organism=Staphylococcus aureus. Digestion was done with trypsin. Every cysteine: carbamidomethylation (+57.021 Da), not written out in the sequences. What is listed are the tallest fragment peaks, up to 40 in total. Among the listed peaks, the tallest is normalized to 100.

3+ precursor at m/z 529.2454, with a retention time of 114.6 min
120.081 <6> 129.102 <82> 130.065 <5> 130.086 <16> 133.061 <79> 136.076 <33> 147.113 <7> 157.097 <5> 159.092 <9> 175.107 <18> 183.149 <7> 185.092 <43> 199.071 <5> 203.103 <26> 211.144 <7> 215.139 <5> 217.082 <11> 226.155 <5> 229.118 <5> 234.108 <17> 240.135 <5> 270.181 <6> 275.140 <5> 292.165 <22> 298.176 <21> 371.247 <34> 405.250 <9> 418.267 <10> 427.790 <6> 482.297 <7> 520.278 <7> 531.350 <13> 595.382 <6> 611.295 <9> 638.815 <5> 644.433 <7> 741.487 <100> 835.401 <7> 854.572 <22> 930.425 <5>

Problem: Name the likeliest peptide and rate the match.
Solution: YKIDWEKEEMTN - 0.99

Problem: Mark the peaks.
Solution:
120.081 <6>[n/a] 129.102 <82>[n/a] 130.065 <5>[n/a] 130.086 <16>[n/a] 133.061 <79>[y1] 136.076 <33>[imm. Y] 147.113 <7>[n/a] 157.097 <5>[n/a] 159.092 <9>[imm. W] 175.107 <18>[n/a] 183.149 <7>[n/a] 185.092 <43>[n/a] 199.071 <5>[n/a] 203.103 <26>[n/a] 211.144 <7>[n/a] 215.139 <5>[n/a] 217.082 <11>[y2-17] 226.155 <5>[n/a] 229.118 <5>[n/a] 234.108 <17>[y2] 240.135 <5>[n/a] 270.181 <6>[n/a] 275.140 <5>[b2-17] 292.165 <22>[b2] 298.176 <21>[n/a] 371.247 <34>[n/a] 405.250 <9>[b3] 418.267 <10>[n/a] 427.790 <6>[n/a] 482.297 <7>[n/a] 520.278 <7>[b4] 531.350 <13>[n/a] 595.382 <6>[n/a] 611.295 <9>[b9^2] 638.815 <5>[n/a] 644.433 <7>[n/a] 741.487 <100>[n/a] 835.401 <7>[b6] 854.572 <22>[n/a] 930.425 <5>[n/a]
Likely also present: TTLPILTGIK, charge 2, m/z 528.84; its peaks: 147.113 is y1; 203.103 is b2; 418.267 is y4; 531.350 is y5; 644.433 is y6; 741.487 is y7; 854.572 is y8